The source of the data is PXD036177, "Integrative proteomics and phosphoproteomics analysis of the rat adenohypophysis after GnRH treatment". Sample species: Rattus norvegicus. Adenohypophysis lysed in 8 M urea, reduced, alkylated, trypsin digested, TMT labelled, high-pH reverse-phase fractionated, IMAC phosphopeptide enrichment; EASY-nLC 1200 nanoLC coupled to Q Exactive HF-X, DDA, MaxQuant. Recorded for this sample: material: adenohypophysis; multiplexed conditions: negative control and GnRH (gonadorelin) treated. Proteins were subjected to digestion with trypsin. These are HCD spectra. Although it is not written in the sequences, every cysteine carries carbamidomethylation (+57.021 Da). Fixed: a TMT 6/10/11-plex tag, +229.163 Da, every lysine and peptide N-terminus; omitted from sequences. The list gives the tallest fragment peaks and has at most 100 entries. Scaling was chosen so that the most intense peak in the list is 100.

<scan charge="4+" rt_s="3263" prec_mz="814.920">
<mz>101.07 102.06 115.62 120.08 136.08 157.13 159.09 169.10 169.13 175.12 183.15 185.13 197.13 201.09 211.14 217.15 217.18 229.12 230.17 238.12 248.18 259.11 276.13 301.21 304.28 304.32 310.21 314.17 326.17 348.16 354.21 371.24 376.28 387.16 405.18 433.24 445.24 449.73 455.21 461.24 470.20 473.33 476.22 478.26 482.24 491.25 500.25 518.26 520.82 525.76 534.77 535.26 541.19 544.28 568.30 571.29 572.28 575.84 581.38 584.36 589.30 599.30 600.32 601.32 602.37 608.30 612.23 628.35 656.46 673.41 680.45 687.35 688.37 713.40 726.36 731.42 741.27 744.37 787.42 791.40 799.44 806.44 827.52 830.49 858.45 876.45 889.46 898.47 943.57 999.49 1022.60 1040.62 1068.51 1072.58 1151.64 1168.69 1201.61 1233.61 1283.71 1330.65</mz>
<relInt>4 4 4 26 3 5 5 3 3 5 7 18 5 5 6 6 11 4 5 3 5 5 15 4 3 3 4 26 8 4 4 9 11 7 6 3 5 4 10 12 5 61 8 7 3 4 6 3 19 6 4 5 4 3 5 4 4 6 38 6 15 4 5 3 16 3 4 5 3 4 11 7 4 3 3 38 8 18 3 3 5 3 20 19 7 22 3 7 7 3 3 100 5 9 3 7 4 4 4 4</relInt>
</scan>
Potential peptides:
  APSDSGPGTSFLGSEPAWDNNLFVPLPVR - 0.90
Mods: only the fixed ones
Molecular formula: C145[13C]4H223N36[15N]O45
Calculated monoisotopic mass: 3255.6403 Da
Bonds covered: 13 of 28
Species: Rattus norvegicus
Ion assignments: y5+ 581.38, immonium F 120.08, y7+ 827.52, b6+ 744.37, y6+ 680.45, y3+ 371.24, y10+ 1168.69, b5+ 687.35, b4+ 600.32, whole tag 230.17, immonium W 159.09, y1+ 175.12, b10-H2O+ 1068.51, internal PAWD 470.20, immonium E 102.06, y11+ 1283.71, internal VPL 310.21, b1+ 301.21, b11+ 1233.61, y3-NH3+ 354.21, b9+ 999.49, b6-H2O+ 726.36